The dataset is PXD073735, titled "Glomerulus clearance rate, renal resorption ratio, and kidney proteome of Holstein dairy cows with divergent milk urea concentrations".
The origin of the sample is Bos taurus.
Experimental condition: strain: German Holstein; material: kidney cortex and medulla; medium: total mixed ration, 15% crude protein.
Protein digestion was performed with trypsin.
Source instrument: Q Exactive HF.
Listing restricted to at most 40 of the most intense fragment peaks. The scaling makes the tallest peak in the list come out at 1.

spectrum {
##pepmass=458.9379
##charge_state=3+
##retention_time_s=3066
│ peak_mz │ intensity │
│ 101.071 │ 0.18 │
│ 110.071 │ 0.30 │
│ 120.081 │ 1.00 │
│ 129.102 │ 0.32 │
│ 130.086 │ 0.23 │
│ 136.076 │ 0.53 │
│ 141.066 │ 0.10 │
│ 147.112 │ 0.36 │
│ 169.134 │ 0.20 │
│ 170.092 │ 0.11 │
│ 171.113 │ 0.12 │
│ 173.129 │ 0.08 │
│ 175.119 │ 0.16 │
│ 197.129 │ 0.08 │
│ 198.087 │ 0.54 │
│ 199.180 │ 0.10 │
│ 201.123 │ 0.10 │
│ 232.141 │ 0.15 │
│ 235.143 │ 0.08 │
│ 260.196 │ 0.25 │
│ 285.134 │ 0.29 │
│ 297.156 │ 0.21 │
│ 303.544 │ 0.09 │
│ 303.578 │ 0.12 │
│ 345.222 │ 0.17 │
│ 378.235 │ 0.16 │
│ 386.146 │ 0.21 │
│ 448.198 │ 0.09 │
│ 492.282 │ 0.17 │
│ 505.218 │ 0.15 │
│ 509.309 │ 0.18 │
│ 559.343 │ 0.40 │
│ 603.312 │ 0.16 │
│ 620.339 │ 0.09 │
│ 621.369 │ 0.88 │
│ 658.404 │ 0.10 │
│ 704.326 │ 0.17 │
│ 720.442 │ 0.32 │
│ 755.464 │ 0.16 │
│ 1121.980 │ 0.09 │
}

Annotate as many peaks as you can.
mz,ion
147.112,y1 +K
260.196,y2 +L
559.343,y5 +AVE
658.404,y6 +V
755.464,y7 +P
378.235,y7^2
492.282,b4
620.339,b5 +Q
129.102,y1-H2O
130.086,y1-NH3
603.312,b5-NH3
101.071,Q immonium
136.076,Y immonium

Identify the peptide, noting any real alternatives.
KYSLQPVAVELK
Confidence: 0.99

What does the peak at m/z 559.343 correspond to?
Peak m/z 559.343 -> y5: the last 5 residues (AVELK), charge 1+.

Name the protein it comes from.
Phosphoglycerate kinase 1 (PGK1, Q3T0P6), residues 75 to 86 (shared; other genes: 1).

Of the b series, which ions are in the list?
b4 and b5.

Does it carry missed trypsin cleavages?
Missed cleavages: 1; C-terminal to K1.